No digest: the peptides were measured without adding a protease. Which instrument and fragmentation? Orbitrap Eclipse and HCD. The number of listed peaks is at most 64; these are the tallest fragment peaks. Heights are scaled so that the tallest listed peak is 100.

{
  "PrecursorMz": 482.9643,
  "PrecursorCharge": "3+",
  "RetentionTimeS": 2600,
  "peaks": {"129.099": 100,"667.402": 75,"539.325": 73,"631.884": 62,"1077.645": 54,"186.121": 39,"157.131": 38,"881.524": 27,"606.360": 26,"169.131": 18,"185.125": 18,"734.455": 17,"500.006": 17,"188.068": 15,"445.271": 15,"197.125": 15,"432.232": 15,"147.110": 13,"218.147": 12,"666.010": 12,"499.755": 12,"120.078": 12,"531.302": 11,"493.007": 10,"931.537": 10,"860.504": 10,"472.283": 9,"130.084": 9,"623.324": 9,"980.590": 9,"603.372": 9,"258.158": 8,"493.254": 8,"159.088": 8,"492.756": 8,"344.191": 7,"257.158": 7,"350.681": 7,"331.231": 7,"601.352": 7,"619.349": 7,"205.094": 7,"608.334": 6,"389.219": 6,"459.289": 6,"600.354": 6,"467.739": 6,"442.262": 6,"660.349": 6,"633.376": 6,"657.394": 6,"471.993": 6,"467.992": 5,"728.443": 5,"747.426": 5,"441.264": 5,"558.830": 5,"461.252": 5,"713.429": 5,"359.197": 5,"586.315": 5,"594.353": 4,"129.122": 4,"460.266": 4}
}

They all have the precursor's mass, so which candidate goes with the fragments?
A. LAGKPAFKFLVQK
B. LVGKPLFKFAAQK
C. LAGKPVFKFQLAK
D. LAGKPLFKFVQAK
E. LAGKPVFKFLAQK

Answer: C (LAGKPVFKFQLAK).

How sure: secure, 99%
Assigned peaks: Imm-F = 120.08, y1 = 147.11, a2 = 157.13, b2 = 185.13, int GK = 186.12, y2 = 218.15, int AGK = 257.16, y3 = 331.23, int FQL = 389.22, y7^2 = 441.26, y4-NH3 = 442.26, y12^3 = 445.27, y4 = 459.29, y9^2 = 539.33, b10^2 = 558.83, y10^2 = 603.37, y5 = 606.36, y11^2 = 631.88, y12^2 = 667.40, b7 = 713.43, y6 = 734.46, y7 = 881.52, y8 = 980.59, y9 = 1077.65